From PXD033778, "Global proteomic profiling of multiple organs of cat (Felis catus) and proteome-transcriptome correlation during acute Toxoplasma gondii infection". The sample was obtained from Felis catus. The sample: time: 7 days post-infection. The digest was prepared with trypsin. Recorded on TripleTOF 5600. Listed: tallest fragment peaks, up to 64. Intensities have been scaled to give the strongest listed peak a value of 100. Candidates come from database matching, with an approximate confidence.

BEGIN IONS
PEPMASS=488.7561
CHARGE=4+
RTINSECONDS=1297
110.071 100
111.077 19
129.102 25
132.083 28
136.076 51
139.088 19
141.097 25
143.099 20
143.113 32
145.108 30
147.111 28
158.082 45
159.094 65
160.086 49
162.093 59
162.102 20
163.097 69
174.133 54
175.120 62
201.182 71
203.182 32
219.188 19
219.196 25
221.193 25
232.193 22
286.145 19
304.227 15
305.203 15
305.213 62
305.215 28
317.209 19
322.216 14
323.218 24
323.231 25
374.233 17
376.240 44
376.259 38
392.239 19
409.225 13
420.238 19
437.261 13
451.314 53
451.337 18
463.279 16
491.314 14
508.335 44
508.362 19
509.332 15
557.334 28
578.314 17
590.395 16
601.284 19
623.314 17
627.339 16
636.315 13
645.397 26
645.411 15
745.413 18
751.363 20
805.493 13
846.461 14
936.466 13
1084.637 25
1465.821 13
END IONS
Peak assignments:
110.071  Imm-H
136.076  Imm-Y
305.213  intact tag
392.239  a1
420.238  b1
451.314  y1
636.315  b3
751.363  b10^2
Candidate sequences:
* (itraq8)-DDTHYFVM(ox)TAK(itraq8) - fairly high
PTMs: an iTRAQ 8-plex tag on the N-terminus, oxidation on M8 and an iTRAQ 8-plex tag on K11
Molecular formula: C73[13C]14H134N20[15N]2O26S
Theoretical neutral mass: 1950.9971 Da
Precursor mass error: -0.9 ppm
Backbone bonds with an ion: 3 of 10
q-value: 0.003
Stretches of unproven order: D2-T3, H4-A10